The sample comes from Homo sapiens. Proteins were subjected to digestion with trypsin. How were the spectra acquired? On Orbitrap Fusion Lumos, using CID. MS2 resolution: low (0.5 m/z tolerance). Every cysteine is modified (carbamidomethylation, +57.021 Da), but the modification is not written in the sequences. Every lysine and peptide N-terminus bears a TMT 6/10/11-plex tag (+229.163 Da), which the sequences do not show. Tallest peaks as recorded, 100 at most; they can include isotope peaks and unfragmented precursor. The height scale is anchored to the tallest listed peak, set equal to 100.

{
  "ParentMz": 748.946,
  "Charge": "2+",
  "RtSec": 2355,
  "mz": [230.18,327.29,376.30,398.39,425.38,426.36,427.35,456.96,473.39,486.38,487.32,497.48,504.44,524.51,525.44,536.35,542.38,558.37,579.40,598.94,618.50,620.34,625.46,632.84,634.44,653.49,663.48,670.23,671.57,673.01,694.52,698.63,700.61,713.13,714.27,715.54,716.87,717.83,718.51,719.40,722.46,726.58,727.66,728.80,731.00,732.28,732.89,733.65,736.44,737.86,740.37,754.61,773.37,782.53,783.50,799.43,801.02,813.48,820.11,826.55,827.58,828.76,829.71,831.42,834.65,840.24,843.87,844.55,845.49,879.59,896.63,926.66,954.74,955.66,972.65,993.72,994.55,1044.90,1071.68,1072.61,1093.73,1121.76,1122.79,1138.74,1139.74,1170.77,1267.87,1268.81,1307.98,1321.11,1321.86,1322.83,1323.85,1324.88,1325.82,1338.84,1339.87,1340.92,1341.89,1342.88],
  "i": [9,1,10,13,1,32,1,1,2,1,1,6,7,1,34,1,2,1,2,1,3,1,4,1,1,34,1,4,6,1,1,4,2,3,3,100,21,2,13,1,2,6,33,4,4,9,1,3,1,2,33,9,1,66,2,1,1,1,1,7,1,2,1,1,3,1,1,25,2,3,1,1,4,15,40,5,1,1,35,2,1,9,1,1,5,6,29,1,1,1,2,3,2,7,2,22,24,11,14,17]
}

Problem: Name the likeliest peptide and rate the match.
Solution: PVVQEPNQK, 99%

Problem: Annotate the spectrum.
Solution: 376.30 [y1+], 398.39 [a2+], 426.36 [b2+], 427.35 [b2+ 13C], 497.48 [a3+], 504.44 [y2+], 525.44 [b3+], 618.50 [y3+], 625.46 [a4+], 653.49 [b4+], 715.54 [y4+], 740.37 [precursor-H2O++], 754.61 [a5+], 782.53 [b5+], 783.50 [b5+ 13C], 826.55 [y5-H2O+], 844.55 [y5+], 845.49 [y5+ 13C], 879.59 [b6+], 954.74 [y6-H2O+], 955.66 [y6-NH3+], 972.65 [y6+], 993.72 [b7+], 994.55 [b7+ 13C], 1071.68 [y7+], 1072.61 [y7+ 13C], 1121.76 [b8+], 1122.79 [b8+ 13C], 1170.77 [y8+]

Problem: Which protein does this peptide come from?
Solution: Large ribosomal subunit protein bL19m (MRPL19, P49406), residues 206 to 214.

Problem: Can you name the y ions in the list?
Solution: y1, y2, y3, y4, y5, y6, y7 and y8.

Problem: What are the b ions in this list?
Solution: b2, b3, b4, b5, b6, b7 and b8.

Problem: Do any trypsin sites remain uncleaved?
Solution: No missed sites.